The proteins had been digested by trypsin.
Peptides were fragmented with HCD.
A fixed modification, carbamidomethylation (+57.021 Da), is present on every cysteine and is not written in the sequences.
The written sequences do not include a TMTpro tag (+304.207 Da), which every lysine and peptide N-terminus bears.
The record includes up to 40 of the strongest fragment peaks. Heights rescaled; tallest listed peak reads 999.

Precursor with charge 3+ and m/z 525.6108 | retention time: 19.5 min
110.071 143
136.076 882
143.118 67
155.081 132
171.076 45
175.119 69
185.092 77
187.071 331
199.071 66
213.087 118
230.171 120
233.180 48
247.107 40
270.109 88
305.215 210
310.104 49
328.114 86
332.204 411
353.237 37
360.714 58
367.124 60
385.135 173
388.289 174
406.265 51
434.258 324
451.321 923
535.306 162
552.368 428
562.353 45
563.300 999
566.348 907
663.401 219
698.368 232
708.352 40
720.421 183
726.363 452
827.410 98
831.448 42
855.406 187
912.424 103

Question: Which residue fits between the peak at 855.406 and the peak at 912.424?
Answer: Observed difference: 57.018. Matching residue: glycine (G). Residue mass: 57.021.

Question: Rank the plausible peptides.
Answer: EEYEGPN[+0.9840]K - 0.99

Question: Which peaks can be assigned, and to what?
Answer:
136.076	imm Y
155.081	internal-GP
185.092	internal-PN[+0.9840]-CO
187.071	internal-EG
213.087	internal-PN[+0.9840]
270.109	internal-GPN[+0.9840]
305.215	intact tag
332.204	y(3) 2+
360.714	y(4) 2+
406.265	a(1)
434.258	b(1)
451.321	y(1)
535.306	a(2)
563.300	b(2)
566.348	y(2)
663.401	y(3)
698.368	a(3)
708.352	b(3)-H2O
720.421	y(4)
726.363	b(3)
827.410	a(4)
831.448	y(5)-H2O
855.406	b(4)
912.424	b(5)

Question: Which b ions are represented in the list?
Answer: b1, b2, b3, b4 and b5.